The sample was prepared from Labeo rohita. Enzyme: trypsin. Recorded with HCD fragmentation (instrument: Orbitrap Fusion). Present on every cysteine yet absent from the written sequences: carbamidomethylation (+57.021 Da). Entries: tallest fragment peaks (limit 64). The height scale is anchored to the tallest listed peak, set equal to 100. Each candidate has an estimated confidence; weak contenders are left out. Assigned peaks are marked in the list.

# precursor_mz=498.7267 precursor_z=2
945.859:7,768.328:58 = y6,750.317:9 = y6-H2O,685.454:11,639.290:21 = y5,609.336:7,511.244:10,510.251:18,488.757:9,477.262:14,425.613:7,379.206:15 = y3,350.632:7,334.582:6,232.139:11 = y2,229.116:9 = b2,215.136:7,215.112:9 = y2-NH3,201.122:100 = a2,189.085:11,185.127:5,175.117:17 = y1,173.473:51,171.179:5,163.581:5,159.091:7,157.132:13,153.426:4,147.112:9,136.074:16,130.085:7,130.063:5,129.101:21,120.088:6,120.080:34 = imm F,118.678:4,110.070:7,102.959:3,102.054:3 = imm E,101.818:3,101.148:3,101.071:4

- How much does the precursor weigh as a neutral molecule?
  The calculation (m/z − 1.00728) × 2 returns 995.439 Da.

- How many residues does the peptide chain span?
  8 amino acid residues.

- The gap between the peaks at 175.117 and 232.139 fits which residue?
  The distance between the peaks is 57.022, which fits the residue mass of glycine (G), 57.021.

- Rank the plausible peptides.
  DIEEMFGR
Confidence in the match: very strong, 99%
Next best: n/a

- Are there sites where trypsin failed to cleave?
  None were missed.

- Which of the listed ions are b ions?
  b2.